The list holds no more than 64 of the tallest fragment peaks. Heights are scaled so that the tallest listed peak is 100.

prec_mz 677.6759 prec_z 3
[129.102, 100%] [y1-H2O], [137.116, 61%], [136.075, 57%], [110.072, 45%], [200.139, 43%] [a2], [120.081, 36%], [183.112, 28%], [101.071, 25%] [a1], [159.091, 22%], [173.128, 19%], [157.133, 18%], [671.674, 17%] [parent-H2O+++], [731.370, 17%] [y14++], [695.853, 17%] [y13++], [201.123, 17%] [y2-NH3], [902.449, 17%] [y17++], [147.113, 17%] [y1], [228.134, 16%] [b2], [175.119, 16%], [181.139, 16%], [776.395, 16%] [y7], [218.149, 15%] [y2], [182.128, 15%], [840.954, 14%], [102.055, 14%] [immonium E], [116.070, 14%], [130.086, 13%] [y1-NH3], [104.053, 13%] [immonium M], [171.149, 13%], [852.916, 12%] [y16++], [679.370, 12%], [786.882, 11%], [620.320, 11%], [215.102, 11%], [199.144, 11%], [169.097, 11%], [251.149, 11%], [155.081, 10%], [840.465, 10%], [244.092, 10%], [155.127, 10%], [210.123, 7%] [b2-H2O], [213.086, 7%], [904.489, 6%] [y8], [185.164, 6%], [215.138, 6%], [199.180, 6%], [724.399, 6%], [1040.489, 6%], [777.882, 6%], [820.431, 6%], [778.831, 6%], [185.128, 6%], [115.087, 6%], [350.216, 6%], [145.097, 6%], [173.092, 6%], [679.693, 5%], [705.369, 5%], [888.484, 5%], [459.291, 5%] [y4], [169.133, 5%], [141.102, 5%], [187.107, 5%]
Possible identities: {"QVVDQATEAGQKAMDQLAK": "near certain, 99%"}
Modified residues: none; Calculated monoisotopic mass: 2030.0103 Da; Share of listed intensity explained: 39%; Bond coverage: 9 of 18; Organism: Homo sapiens; Neutral mass: 2030.006 Da

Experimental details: The sample originates from Homo sapiens. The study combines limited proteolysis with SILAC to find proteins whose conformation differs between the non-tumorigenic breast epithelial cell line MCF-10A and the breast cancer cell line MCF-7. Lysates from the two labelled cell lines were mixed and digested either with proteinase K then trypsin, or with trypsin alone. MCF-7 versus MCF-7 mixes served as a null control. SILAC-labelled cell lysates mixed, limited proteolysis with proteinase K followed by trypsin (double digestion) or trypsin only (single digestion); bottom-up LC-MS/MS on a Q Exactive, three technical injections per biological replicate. Sample conditions: material: cell lysate; method: SILAC, Q Exactive; silac pair: MCF-10A vs MCF-7. Spectra were acquired by HCD fragmentation.